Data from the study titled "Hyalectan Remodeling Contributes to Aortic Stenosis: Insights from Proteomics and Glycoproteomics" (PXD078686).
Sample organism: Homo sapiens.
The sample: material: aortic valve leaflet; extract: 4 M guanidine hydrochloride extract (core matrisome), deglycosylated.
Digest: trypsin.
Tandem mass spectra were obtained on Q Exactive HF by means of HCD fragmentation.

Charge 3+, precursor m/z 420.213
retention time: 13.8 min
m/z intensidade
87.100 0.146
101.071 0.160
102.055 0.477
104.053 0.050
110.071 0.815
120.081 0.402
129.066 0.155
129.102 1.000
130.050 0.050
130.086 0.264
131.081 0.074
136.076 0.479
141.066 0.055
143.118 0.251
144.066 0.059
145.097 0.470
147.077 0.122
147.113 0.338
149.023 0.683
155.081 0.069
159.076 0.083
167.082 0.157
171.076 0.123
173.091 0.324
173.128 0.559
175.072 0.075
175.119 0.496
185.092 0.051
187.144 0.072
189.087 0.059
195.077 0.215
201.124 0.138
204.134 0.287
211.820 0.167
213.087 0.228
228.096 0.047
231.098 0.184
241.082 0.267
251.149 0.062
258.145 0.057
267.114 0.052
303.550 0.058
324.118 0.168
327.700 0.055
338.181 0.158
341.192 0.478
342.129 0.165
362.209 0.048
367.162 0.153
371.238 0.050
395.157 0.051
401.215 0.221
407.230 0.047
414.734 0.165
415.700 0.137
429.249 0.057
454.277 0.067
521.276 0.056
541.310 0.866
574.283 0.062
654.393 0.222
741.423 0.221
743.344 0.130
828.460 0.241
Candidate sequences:
1) EETASSISLHGK, probability 0.99
Mods: none
Bond coverage: 8 of 11
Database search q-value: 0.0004
Source protein: Complement component C9 (C9, P02748)
Position in protein: 256-267
Protein's organism: Homo sapiens
Precursor neutral mass: 1257.617 Da
Stretches of unproven order: E1-A4
Matched peaks: 147.113 y1 | 204.134 y2 | 341.192 y3 | 454.277 y4 | 541.310 y5 | 654.393 y6 | 327.700 y6 2+ | 741.423 y7 | 828.460 y8 | 414.734 y8 2+ | 129.102 y1-H2O | 130.086 y1-NH3 | 362.209 y7-H2O 2+ | 241.082 b2-H2O | 342.129 b3-H2O | 102.055 a1 | 231.098 a2 | 338.181 internal SLH | 110.071 imm(H)